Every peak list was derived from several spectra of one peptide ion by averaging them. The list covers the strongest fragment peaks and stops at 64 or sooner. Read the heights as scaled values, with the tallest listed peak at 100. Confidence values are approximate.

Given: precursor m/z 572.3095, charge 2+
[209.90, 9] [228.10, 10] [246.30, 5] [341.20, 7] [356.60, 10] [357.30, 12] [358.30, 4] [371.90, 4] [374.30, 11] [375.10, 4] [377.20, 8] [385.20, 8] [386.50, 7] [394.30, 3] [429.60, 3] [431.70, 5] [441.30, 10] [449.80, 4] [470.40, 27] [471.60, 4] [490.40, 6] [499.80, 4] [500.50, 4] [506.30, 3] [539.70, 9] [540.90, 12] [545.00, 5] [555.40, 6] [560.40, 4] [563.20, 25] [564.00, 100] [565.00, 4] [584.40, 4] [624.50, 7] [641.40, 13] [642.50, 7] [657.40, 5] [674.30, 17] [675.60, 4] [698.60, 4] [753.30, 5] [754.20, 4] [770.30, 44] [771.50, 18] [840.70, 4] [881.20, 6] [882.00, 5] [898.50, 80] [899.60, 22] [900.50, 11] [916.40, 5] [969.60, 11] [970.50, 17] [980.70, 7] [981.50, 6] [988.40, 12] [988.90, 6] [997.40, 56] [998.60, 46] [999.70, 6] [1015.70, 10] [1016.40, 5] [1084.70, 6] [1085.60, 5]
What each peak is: 246.30 y(2), 374.30 y(3), 560.40 y(5), 674.30 y(6), 916.40 y(8), 228.10 b(2), 341.20 b(3), 470.40 b(4), 584.40 b(5), 641.40 b(6), 770.30 b(7), 898.50 b(8), 997.40 b(9), 357.30 y(3)-NH3, 657.40 y(6)-NH3, 970.50 y(9)-NH3, 753.30 b(7)-NH3, 969.60 y(9)-H2O or a(9), 563.20 p-H2O(2+), 375.10 y(3) iso1, 642.50 b(6) iso1, 899.60 b(8) iso1
Leading candidate: RALENGEQVK
Confidence: very strong
PTMs: none | Monoisotopic mass: 1142.6044 Da | Bond coverage: 8 of 9 | Species: Escherichia coli | Order not fixed by the main ion series: R1-A2

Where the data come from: Biological source: Escherichia coli. Fragmentation: CID. MS2 resolution: low (0.5 m/z tolerance).